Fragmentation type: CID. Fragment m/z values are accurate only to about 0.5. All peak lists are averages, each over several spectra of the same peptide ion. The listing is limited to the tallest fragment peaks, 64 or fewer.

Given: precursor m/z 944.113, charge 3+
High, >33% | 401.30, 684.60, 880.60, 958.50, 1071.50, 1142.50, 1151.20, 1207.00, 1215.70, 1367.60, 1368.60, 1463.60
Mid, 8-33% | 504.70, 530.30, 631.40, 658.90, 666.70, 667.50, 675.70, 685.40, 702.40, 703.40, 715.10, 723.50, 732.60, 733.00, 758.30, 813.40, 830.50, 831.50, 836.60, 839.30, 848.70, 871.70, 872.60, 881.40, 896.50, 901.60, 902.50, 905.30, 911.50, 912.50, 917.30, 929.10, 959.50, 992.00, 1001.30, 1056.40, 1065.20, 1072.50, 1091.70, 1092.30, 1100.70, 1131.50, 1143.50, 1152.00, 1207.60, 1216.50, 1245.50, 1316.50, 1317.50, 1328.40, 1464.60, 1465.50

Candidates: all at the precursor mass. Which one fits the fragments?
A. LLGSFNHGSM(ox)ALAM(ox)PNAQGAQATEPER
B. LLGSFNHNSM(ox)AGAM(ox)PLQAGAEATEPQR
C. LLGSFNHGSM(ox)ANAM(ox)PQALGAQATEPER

Answer: C

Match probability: 99%
Fragment annotation:
ion	m/z
b24^2	1215.70
y13^2	684.60
y13	1367.60
y9	958.50
b14	1463.60
y11	1142.50
b17^2	880.60
b23^2	1151.20
y3	401.30
y10	1071.50
y13 iso1	1368.60
b14 iso1	1464.60
y8	901.60
y6	702.40
b14^2	732.60
y7	830.50
b21^2	1065.20
b20^2	1001.30
b14-18^2	723.50
y5	631.40
y4	530.30
y10 iso1	1072.50
y11 iso1	1143.50
y14^2	758.30
y7-17	813.40
b13^2	658.90
b13	1316.50
b20-18^2	992.00
b9-17	896.50
y7 iso1	831.50
y8 iso1	902.50
b12	1245.50
b11	1131.50
y6 iso1	703.40
b13 iso1	1317.50